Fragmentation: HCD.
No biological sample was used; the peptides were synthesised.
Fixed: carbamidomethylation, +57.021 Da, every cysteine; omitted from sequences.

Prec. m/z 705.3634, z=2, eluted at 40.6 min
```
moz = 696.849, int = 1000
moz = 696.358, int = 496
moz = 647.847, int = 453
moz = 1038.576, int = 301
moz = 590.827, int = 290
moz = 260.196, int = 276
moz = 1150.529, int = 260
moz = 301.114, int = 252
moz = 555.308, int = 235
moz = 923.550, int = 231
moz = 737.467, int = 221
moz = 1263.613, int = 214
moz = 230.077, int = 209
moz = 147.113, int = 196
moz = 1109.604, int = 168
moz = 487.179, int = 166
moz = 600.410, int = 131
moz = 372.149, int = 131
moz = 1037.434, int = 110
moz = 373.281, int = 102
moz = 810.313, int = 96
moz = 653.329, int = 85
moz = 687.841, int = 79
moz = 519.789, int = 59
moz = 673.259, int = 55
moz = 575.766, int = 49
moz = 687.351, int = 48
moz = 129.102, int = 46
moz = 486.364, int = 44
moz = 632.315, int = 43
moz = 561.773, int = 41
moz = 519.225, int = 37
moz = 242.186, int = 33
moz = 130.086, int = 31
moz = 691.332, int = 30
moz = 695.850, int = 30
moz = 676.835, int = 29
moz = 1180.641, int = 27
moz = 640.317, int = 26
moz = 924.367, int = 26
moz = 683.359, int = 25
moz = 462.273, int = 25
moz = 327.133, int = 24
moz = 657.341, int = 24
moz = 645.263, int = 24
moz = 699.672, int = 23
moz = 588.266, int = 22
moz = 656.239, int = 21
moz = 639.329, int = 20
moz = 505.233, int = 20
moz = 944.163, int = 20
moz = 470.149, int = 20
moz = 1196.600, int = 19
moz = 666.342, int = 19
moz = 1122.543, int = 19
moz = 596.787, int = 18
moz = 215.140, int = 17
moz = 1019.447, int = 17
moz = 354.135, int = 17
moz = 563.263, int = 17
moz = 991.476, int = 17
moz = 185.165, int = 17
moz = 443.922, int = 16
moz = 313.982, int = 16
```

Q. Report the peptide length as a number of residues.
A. It has 12 residues.

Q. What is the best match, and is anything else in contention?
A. DNAADWHNLILK (99%)

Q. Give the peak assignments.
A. p-NH3++ at 696.85, p-H2O++ at 696.36, y11++ at 647.85, y8+ at 1038.58, y10++ at 590.83, y2+ at 260.20, b10+ at 1150.53, b3+ at 301.11, y9++ at 555.31, y7+ at 923.55, y6+ at 737.47, b11+ at 1263.61, b2+ at 230.08, y1+ at 147.11, y9+ at 1109.60, b5+ at 487.18, y5+ at 600.41, b4+ at 372.15, b9+ at 1037.43, y3+ at 373.28, b7+ at 810.31, y8++ at 519.79, b6+ at 673.26, b10++ at 575.77, y1-H2O+ at 129.10, y4+ at 486.36, b11++ at 632.32, b9++ at 519.23, y2-H2O+ at 242.19, y1-NH3+ at 130.09, y10+ at 1180.64, b8+ at 924.37, y7++ at 462.27, a6+ at 645.26, b6-NH3+ at 656.24, y11-NH3++ at 639.33, b5-NH3+ at 470.15, b9-H2O+ at 1019.45, b4-H2O+ at 354.14

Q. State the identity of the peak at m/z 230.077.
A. The peak at m/z 230.077 is assigned to b2+, which represents the first 2 residues (DN), charge 1+.